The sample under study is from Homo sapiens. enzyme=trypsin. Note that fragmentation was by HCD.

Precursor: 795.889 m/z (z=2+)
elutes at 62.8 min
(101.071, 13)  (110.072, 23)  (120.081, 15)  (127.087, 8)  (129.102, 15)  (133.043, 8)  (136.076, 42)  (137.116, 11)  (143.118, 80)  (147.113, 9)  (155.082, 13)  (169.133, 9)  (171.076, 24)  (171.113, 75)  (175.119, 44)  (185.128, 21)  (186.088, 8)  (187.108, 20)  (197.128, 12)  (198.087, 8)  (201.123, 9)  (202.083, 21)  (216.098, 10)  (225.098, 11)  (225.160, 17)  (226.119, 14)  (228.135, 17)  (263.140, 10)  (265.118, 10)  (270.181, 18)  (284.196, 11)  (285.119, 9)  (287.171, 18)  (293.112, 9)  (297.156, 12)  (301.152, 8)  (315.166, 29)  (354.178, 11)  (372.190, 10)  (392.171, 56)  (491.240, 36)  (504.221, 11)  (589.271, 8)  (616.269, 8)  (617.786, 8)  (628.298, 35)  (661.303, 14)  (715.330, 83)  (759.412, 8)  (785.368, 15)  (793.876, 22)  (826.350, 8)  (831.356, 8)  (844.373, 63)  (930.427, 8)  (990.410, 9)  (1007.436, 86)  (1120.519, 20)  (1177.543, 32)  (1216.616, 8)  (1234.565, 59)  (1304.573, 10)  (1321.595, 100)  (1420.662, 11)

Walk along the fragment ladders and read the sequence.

A neutral mass of 1589.763 Da follows from the precursor at m/z 795.889 with charge 2+.

y ladder as read from the C-terminus, with water plus a proton (19.018) as the base:
y1 175.119: +156.101 = R
y3 392.171: +217.052 = a gap that fits C(+57.02) + G (order open)
y4 491.240: +99.069 = V
y5 628.298: +137.058 = H
y6 715.330: +87.032 = S
y7 844.373: +129.043 = E
y8 1007.436: +163.063 = Y
y9 1120.519: +113.083 = L/I
y10 1177.543: +57.024 = G
y11 1234.565: +57.022 = G
y12 1321.595: +87.030 = S
y13 1420.662: +99.067 = V
Last y ion to MH+: 170.11 = a gap that fits A + V, or G + L/I (order open)

b series, reading in from the N-terminus, initial value a proton (1.007):
b2 171.113: +170.106 = a gap that fits A + V, or G + L/I (order open)
b3 270.181: +99.068 = V

The steps fix [gap 170.106]VSGGLYESHV[gap 217.052]R, where a mass stands for residues that they leave open. Leu and Ile weigh the same, so both are written L.

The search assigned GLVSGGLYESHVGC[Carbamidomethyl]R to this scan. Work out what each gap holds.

- GL: calculated 170.106, observed 170.106
- GC[Carbamidomethyl]: calculated 217.052, observed 217.052
Total: 1589.762 Da calculated, 1589.763 Da from the precursor.

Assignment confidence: 99%
Explained peaks: 110.07 is immonium H; 133.04 is immonium C(cam); 136.08 is immonium Y; 143.12 is a2; 171.11 is b2; 175.12 is y1; 187.11 is internal VS; 202.08 is internal SGG; 225.10 is internal SH; 228.14 is internal GGL; 265.12 is internal YE-CO; 270.18 is b3; 293.11 is internal YE; 301.15 is internal VSGG; 315.17 is internal SGGL; 392.17 is y3; 491.24 is y4; 504.22 is y8²⁺; 589.27 is y10²⁺; 617.79 is y11²⁺; 628.30 is y5; 661.30 is y12²⁺; 715.33 is y6; 844.37 is y7; 990.41 is y8-NH3; 1007.44 is y8; 1120.52 is y9; 1177.54 is y10; 1234.57 is y11; 1304.57 is y12-NH3; 1321.60 is y12; 1420.66 is y13